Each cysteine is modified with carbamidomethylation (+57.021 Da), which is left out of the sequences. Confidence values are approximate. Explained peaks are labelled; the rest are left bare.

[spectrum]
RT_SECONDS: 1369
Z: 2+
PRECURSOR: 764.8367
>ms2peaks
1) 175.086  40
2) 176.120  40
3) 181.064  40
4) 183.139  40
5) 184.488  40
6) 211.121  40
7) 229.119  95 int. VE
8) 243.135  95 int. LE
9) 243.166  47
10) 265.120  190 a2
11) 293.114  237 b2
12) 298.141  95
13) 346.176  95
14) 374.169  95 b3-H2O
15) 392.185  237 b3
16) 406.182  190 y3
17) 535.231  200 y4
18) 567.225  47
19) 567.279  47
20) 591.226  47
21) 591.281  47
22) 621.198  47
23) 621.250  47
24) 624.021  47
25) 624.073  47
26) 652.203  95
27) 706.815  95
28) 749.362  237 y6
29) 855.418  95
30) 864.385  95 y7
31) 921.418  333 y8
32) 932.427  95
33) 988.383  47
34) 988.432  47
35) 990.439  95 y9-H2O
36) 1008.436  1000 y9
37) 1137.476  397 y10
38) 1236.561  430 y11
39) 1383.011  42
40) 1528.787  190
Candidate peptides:
1) EYVESGDTLEACR (prob. 0.99)
PTMs: only the fixed ones
Formula: C62H97N17O26S
Calculated mass: 1527.6511 Da
Precursor error: +5.0 ppm
Explained intensity: 72%
Cleavages seen: 8 of 12
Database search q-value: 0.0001
Protein match: Programmed cell death protein (CEY00_Acc26797, A0A2R6PUG8)
Residues: 301-313
Species: Actinidia chinensis
Residues whose order the peaks leave open: E1-Y2, T8-L9, A11-R13

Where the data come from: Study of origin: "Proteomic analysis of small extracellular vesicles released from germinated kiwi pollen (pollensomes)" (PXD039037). The analysed material came from Actinidia chinensis. EVs pelleted by ultracentrifugation (100000 g) from germination medium, lysed in RIPA, S-trap trypsin digestion, RP-HPLC (C18 microflow) on TripleTOF 6600+, data-dependent acquisition (Top 30). Sample details: material: extracellular vesicles from pollen; treatment: germinated pollen; medium: germination medium (10% sucrose, boric acid, calcium nitrate). The peptides result from digestion with trypsin. Measurements were performed with TripleTOF 6600 as the instrument.